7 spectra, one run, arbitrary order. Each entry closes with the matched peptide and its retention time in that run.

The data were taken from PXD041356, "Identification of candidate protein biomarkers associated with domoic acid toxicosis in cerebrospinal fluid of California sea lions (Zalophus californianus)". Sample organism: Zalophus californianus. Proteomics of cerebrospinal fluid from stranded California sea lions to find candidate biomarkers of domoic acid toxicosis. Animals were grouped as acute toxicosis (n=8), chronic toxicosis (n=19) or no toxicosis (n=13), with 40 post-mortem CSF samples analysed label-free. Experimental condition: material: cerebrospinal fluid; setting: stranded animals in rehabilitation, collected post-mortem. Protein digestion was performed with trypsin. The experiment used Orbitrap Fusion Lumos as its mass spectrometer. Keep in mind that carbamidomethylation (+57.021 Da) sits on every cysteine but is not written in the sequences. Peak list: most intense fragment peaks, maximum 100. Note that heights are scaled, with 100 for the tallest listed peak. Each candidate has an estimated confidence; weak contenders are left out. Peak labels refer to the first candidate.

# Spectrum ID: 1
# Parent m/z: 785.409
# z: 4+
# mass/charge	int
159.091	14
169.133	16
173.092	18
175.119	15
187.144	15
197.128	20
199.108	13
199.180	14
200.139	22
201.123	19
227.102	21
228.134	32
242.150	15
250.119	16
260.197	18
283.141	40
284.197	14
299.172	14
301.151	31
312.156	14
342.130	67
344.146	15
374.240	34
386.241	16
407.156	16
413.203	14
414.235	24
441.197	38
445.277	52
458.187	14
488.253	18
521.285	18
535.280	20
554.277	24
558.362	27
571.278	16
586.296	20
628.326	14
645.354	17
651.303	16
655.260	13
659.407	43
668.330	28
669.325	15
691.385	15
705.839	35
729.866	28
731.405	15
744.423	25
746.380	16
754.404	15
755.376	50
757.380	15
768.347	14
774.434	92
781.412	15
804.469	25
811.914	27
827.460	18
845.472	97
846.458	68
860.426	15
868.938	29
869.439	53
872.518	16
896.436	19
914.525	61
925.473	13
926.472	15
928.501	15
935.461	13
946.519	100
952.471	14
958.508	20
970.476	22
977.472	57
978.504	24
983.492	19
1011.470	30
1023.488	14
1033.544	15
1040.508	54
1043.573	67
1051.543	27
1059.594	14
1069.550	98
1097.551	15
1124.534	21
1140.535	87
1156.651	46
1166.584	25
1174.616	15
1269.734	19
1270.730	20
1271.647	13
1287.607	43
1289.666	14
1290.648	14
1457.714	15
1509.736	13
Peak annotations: y2 260.197, y3 374.240, y4 445.277, y5 558.362, y6 659.407, y7 774.434, y8 845.472, y9 946.519, y10 1059.594, y11 1174.616, y12 1289.666, b3 386.241, b4²⁺ 242.150, b7 754.404, b9 970.476, b10 1069.550, b10²⁺ 535.280, b13²⁺ 705.839, b14 1509.736, b14²⁺ 755.376, b15²⁺ 811.914, b16²⁺ 868.938, b17²⁺ 925.473, b19²⁺ 1040.508, y8-H2O 827.460, y8-H2O²⁺ 414.235, y9-H2O 928.501, y12-H2O 1271.647, y18-NH3²⁺ 978.504, b9-H2O 952.471, b10-H2O 1051.543, b14-H2O²⁺ 746.380, b16-NH3²⁺ 860.426, internal PV-CO 169.133, internal TA 173.092, internal PV 197.128, internal EP-CO 199.108, internal LN-CO 200.139, internal EP 227.102, internal LN 228.134, internal LAN 299.172, internal PED 342.130, internal EDV 344.146, internal ESVP 413.203, internal VPED 441.197, internal NLDD 458.187, internal PEDVL 554.277, b16²⁺ M+1 869.439
What it could be:
- KKEPVGDESVPEDVLNLDDLTADTLANLK | high
Likely co-fragmented peptide: IGLFYMDNDLITR, 2+, precursor 785.90. Ions: y1 175.119, b3 284.197, y6 731.405, y8 977.472, y9 1140.535, y10 1287.607, y12 1457.714
Elution time: 71.8 minutes

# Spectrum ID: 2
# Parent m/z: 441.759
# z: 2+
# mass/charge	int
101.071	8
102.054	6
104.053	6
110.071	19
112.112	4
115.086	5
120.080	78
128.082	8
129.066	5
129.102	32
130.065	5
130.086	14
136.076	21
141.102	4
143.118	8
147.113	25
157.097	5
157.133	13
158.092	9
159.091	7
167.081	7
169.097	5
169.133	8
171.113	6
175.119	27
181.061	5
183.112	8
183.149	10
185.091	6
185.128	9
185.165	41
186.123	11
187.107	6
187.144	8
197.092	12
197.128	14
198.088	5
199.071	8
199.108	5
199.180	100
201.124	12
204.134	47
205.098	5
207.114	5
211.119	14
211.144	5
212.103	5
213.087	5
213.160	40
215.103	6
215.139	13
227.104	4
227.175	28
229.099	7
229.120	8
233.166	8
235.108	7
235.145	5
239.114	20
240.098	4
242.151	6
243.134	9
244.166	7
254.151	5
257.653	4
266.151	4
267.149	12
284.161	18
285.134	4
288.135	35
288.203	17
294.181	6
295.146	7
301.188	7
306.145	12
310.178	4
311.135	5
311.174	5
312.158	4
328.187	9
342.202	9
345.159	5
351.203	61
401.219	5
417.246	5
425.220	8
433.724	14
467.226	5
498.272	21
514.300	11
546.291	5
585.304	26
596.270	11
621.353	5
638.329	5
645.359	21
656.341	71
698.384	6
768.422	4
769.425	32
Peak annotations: y1 147.113, y2 204.134, y3 351.203, y4 498.272, y5 585.304, y6 656.341, y7 769.425, b2 227.175, y1-H2O 129.102, y1-NH3 130.086, y2-H2O 186.123, y2-NH3 187.107, y6-H2O 638.329, b5-H2O 514.300, a2 199.180, internal ASF-H2O 288.135, internal ASF 306.145, F immonium 120.080
What it could be:
- ILASFFGK | high
Elution time: 57.7 minutes

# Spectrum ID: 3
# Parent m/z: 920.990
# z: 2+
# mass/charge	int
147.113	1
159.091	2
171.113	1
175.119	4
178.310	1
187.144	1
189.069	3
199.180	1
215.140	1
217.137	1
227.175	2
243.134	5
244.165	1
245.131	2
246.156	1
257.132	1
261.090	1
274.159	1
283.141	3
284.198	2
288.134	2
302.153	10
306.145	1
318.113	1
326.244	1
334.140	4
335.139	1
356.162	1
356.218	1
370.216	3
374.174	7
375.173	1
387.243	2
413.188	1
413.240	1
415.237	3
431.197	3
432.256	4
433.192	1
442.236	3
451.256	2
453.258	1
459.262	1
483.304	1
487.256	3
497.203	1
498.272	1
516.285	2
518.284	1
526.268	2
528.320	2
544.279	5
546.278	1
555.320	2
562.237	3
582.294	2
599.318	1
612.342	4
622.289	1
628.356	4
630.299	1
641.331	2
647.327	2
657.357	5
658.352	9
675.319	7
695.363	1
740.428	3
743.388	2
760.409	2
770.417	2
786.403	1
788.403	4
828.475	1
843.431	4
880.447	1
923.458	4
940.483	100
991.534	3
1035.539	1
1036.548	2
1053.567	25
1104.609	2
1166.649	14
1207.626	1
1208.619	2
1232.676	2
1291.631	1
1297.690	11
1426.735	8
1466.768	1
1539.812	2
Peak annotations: y1 175.119, y2 246.156, y4 432.256, y6 658.352, y7 786.403, y8 843.431, y9 940.483, y10 1053.567, y11 1166.649, y12 1297.690, y13 1426.735, y14 1539.812, y14²⁺ 770.417, b2 189.069, b3 302.153, b4 415.237, b5 544.279, b6 675.319, b7 788.403, y9-NH3 923.458, y10-NH3 1036.548, y10-H2O²⁺ 518.284, b5-H2O 526.268, a3 274.159, a4 387.243, a5 516.285, a6 647.327, a7 760.409, internal GI 171.113, internal IL-CO 199.180, internal LE-CO 215.140, internal ML-CO 217.137, internal IL 227.175, internal LE 243.134, internal ML 245.131, internal EM 261.090, internal PGQ 283.141, internal GIL 284.198, internal LEM-H2O 356.162, internal ILE 356.218, internal LEM 374.174, internal GILE 413.240, internal ILEM 487.256
What it could be:
- MGILEMLLPGQPESVAR | high
Elution time: 75.0 minutes

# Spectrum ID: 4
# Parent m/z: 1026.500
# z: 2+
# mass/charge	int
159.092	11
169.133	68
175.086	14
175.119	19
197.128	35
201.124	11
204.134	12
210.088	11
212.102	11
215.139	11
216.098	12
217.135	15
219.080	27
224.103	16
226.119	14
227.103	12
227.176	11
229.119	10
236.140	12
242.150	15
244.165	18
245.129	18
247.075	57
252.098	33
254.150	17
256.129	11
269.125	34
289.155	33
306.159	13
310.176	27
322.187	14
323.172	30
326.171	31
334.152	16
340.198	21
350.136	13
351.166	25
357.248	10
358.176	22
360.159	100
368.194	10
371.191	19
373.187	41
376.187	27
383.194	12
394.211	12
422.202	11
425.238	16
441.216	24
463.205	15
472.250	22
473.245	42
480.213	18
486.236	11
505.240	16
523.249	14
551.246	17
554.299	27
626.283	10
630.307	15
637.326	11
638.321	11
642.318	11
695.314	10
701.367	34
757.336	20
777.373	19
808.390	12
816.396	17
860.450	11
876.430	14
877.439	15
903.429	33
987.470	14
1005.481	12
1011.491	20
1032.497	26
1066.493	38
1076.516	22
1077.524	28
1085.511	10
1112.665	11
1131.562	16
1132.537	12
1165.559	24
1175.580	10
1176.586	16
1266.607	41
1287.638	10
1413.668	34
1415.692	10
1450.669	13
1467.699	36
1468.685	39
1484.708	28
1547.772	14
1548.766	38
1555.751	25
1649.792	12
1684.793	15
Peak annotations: y2 310.176, y3 441.216, y4 554.299, y5 701.367, y6 816.396, y7 903.429, y8 1066.493, y9 1165.559, y10 1266.607, y11 1413.668, y12 1484.708, y13 1555.751, y14 1684.793, b3 269.125, b4 368.194, y12-NH3 1467.699, b3-NH3 252.098, b4-NH3 351.166, b5-NH3 480.213, b6-NH3 551.246, b11-NH3 1132.537, a4 340.198, internal GPV 254.150, internal PVE 326.171, internal SDF 350.136, internal VEAA 371.191, internal DFL 376.187, internal GPVE 383.194
What it could be:
- NGPVEAAFTVYSDFLMYK | high
Elution time: 77.4 minutes

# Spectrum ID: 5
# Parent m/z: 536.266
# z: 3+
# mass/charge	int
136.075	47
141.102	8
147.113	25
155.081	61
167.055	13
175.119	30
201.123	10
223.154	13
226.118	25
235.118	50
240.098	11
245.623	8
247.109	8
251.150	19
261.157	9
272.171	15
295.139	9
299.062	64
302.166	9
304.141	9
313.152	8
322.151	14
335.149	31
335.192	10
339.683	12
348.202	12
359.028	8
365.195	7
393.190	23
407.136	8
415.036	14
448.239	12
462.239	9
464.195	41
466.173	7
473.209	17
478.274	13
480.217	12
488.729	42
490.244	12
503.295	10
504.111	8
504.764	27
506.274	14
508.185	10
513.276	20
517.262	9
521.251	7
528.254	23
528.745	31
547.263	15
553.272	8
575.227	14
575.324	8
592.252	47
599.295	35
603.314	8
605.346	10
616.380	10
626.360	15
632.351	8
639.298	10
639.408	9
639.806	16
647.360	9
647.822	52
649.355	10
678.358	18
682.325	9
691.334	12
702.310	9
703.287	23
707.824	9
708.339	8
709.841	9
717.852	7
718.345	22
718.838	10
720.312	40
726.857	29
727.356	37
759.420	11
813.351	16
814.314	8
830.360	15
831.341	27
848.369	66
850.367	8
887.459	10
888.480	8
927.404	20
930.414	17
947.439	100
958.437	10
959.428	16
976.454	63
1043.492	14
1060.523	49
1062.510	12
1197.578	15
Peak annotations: y1 175.119, y2 335.149, y3 464.195, y4 592.252, y5 720.312, y6 848.369, y7 947.439, y8 1060.523, y9 1197.578, y9²⁺ 599.295, y10²⁺ 647.822, y11²⁺ 691.334, y12²⁺ 726.857, b2 155.081, b3 226.118, b4 313.152, b6 547.263, b8 759.420, y4-NH3 575.227, y5-NH3 703.287, y6-H2O 830.360, y6-NH3 831.341, y7-NH3 930.414, y8-NH3 1043.492, y11-H2O²⁺ 682.325, y12-H2O²⁺ 717.852, y12-NH3²⁺ 718.345, b4-H2O 295.139, b13-H2O²⁺ 707.824, internal HI-CO 223.154, internal PH 235.118, internal HI 251.150, internal SPH-H2O 304.141, internal SPH 322.151, internal PHI 348.202, internal ASPH 393.190, internal PASPH 490.244, y12²⁺ M+1 727.356
What it could be:
- GPASPHIVQQQECR | high
Elution time: 27.9 minutes

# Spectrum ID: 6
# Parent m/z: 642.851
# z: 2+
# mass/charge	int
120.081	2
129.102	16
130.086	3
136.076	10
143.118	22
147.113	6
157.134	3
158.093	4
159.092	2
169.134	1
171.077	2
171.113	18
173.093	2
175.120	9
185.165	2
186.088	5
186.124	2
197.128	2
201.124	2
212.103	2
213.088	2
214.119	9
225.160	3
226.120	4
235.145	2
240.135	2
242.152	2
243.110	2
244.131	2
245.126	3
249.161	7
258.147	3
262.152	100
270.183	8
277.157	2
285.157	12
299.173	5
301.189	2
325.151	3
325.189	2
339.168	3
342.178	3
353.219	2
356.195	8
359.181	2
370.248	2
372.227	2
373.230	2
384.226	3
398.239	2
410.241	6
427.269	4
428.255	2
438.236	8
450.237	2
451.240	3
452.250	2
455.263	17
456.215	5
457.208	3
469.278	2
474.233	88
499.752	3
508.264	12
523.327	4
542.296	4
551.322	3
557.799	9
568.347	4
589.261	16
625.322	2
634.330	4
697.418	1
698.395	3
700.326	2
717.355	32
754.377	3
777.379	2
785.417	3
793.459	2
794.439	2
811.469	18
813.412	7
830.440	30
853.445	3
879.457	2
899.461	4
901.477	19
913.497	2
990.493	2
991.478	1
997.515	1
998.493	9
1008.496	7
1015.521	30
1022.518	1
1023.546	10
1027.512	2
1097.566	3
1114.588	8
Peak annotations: y1 175.120, y2 262.152, y4 474.233, y5 589.261, y6 717.355, y6²⁺ 359.181, y7 830.440, y8 901.477, y8²⁺ 451.240, y9 1015.521, y9²⁺ 508.264, y10 1114.588, y10²⁺ 557.799, b2 171.113, b3 270.183, b4 384.226, b5 455.263, b6 568.347, b8 811.469, b10 1023.546, y1-NH3 158.093, y2-NH3 245.126, y4-NH3 457.208, y6-NH3 700.326, y7-NH3 813.412, y9-H2O 997.515, y9-NH3 998.493, y9-NH3²⁺ 499.752, y10-NH3 1097.566, b5-NH3 438.236, b6-NH3 551.322, b8-H2O 793.459, b8-NH3 794.439, a2 143.118, a5 427.269, internal NA 186.088, internal VN-CO 186.124, internal DP 213.088, internal VN 214.119, internal KD 244.131, internal VNA 285.157, internal NAI 299.173, internal IVNA 398.239, internal AIKD 428.255
What it could be:
- GIVNAIKDPDSR | high
Elution time: 36.6 minutes

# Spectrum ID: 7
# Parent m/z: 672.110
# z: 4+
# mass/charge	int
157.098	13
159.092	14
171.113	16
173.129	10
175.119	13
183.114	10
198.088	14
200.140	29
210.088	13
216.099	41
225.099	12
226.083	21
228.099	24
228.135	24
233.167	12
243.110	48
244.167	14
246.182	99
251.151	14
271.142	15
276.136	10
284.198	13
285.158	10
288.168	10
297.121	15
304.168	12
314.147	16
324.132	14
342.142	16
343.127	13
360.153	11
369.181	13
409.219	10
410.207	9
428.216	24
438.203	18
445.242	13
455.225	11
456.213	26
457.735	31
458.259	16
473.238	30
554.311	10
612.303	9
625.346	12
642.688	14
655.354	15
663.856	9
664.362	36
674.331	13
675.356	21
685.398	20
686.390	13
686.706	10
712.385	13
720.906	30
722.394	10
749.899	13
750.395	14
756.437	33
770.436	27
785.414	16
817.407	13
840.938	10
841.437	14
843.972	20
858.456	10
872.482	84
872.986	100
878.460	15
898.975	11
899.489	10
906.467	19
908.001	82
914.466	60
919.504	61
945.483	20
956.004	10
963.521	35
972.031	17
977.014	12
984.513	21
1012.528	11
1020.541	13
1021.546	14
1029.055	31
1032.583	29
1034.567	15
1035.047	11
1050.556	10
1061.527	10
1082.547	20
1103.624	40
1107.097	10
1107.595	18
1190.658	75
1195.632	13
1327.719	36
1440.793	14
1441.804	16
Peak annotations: y2 246.182, y4 458.259, y6 685.398, y7 756.437, y8 919.504, y9 1032.583, y10 1103.624, y11 1190.658, y12 1327.719, y12²⁺ 664.362, y13 1440.793, y13²⁺ 720.906, y14²⁺ 770.436, y15²⁺ 843.972, y16²⁺ 872.482, y17²⁺ 908.001, y18²⁺ 972.031, y19²⁺ 1029.055, y21²⁺ 1107.097, b4 360.153, b5 473.238, y12-H2O²⁺ 655.354, y13-NH3²⁺ 712.385, y17-NH3²⁺ 899.489, y18-NH3²⁺ 963.521, y19-NH3²⁺ 1020.541, b3-H2O 228.099, b4-H2O 342.142, b4-NH3 343.127, b5-H2O 455.225, b5-NH3 456.213, b7-NH3 612.303, a5 445.242, internal GV 157.098, internal LG 171.113, internal TN-H2O 198.088, internal NL-CO 200.140, internal TN 216.099, internal HS 225.099, internal NL 228.135, internal NQ 243.110, internal LH 251.151, internal GVN 271.142, internal AGF 276.136, internal NLG 285.158, internal GFV 304.168, internal NQA 314.147, internal LHSA 409.219, y16²⁺ M+1 872.986, y21²⁺ M+1 1107.595, y13 M+1 1441.804
What it could be:
- GSTNLGVNQAGFVLHSAIYAARPDVK | high
Elution time: 62.6 minutes